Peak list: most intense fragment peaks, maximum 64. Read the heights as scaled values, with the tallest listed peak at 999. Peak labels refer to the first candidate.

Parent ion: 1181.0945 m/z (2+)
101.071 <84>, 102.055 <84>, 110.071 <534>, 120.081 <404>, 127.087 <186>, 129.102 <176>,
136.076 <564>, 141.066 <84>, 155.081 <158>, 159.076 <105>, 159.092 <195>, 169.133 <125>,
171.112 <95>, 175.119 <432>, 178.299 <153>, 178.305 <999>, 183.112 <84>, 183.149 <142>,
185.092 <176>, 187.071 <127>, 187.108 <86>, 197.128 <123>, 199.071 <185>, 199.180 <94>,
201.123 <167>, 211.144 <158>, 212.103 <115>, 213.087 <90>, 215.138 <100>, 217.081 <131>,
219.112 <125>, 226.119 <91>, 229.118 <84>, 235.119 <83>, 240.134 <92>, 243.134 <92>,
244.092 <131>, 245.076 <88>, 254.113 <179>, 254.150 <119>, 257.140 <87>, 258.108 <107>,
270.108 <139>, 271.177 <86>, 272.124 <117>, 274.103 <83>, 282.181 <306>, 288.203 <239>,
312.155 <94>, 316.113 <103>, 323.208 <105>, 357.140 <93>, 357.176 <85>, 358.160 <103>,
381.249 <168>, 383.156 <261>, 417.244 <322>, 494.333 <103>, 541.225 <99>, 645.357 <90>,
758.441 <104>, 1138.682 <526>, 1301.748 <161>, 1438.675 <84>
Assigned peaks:
175.119	y1+ +R
288.203	y2+ +L
417.244	y3+ +E
645.357	y5+ +ID
758.441	y6+ +L
1138.682	y10+
1301.748	y11+ +Y
185.092	b2+ +[+42.0106]-AA
272.124	b3+ +S
271.177	y2-NH3+
254.113	b3-H2O+
383.156	b4-H2O+
541.225	b6-H2O+
274.103	int. SEG
282.181	int. PIA
358.160	int. IDE
381.249	int. PIAV
494.333	int. PIAVL
102.055	immonium E
136.076	immonium Y
Assignment: [+42.0106]-AASEGTADDSLYPIAVLIDELR
Probability: 0.90
Modified residues: acetylation on the N-terminus | Elemental formula: C103H165N25O38 | Matched intensity: 39% | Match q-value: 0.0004 | Neutral mass: 2360.174 Da | Residues the ladder does not order: A1-A2, E4-L11, P13-V16, I18-D19

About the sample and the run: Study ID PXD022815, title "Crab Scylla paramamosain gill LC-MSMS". This one is from Scylla paramamosain. The protein sample was treated with trypsin for digestion. Note that the data were acquired on Orbitrap Fusion Lumos with HCD fragmentation.